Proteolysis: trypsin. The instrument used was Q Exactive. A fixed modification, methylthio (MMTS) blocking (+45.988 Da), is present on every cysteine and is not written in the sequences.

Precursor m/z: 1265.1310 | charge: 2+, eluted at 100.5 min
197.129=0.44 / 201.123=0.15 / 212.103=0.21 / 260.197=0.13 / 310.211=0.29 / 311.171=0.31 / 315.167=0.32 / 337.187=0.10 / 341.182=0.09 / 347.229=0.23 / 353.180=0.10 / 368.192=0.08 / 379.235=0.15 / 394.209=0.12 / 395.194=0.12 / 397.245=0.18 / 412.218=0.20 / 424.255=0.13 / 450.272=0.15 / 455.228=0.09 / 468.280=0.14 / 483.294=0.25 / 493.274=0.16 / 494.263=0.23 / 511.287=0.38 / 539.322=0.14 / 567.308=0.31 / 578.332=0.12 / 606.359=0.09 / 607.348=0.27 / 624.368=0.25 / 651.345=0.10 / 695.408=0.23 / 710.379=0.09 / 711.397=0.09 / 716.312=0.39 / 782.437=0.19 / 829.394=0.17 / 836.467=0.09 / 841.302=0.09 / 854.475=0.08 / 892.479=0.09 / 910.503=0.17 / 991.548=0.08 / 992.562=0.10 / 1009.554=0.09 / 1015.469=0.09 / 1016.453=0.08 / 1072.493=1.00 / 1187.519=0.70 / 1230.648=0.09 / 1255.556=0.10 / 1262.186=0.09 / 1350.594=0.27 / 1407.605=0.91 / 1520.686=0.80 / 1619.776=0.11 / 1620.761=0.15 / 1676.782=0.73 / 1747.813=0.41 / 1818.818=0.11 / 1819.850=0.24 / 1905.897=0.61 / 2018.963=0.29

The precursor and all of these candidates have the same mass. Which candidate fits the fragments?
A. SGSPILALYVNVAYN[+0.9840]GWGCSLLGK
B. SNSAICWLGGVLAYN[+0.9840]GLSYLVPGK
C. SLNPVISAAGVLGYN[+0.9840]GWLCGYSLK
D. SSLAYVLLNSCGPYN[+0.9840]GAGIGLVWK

C
The counts of b and y ions that match are 0 for A, 0 for B, 25 for C and 0 for D.

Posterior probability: 0.99
Peak labels: 197.129 [PV internal], 201.123 [b2], 212.103 [NP internal], 260.197 [y2], 310.211 [PVI internal], 311.171 [NPV internal], 315.167 [b3], 347.229 [y3], 394.209 [b4-H2O], 395.194 [b4-NH3], 397.245 [PVIS internal], 412.218 [b4], 424.255 [LNPV internal], 468.280 [PVISA internal], 483.294 [a5], 493.274 [b5-H2O], 494.263 [b5-NH3], 511.287 [b5], 567.308 [y5], 606.359 [b6-H2O], 607.348 [b6-NH3], 624.368 [b6], 711.397 [b7], 716.312 [y6], 782.437 [b8], 829.394 [y7], 892.479 [b10-H2O], 910.503 [b10], 991.548 [b11-H2O], 1009.554 [b11], 1015.469 [y8], 1072.493 [y9], 1187.519 [y10], 1350.594 [y11], 1407.605 [y12], 1520.686 [y13], 1619.776 [y14], 1676.782 [y15], 1747.813 [y16], 1905.897 [y18], 2018.963 [y19]